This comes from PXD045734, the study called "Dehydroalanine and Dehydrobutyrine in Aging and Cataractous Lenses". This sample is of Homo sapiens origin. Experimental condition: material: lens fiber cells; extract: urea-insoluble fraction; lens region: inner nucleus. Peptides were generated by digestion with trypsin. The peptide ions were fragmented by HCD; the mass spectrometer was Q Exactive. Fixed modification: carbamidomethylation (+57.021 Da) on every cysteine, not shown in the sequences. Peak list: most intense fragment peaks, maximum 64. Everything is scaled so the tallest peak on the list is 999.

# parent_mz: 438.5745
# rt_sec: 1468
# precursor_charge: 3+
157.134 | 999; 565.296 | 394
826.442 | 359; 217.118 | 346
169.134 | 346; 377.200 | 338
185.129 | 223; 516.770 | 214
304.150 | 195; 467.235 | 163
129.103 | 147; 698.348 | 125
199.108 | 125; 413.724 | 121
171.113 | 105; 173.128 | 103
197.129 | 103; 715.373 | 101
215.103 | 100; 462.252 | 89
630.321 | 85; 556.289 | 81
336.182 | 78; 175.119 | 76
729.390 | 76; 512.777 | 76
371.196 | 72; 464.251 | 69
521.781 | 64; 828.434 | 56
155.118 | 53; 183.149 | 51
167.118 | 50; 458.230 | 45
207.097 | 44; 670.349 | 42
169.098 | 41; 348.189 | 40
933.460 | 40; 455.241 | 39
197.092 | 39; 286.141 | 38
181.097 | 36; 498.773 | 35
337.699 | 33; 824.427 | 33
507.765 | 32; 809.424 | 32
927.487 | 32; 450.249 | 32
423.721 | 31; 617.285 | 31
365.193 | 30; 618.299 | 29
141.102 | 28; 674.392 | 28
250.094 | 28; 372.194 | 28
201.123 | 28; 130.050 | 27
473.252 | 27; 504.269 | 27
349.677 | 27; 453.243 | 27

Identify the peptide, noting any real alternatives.
AIPVSREEKPTS
Match confidence: 99%

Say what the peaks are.
157.13 = a2 | 565.30 = y10²⁺ | 377.20 = y10³⁺ | 185.13 = b2 | 516.77 = y9²⁺ | 304.15 = y3 | 467.24 = y8²⁺ | 698.35 = int. PVSREE | 556.29 = y10-H2O²⁺ | 167.12 = b2-H2O | 458.23 = y8-H2O²⁺ | 207.10 = y2 | 933.46 = y8 | 286.14 = y3-H2O | 507.77 = y9-H2O²⁺ | 423.72 = y7²⁺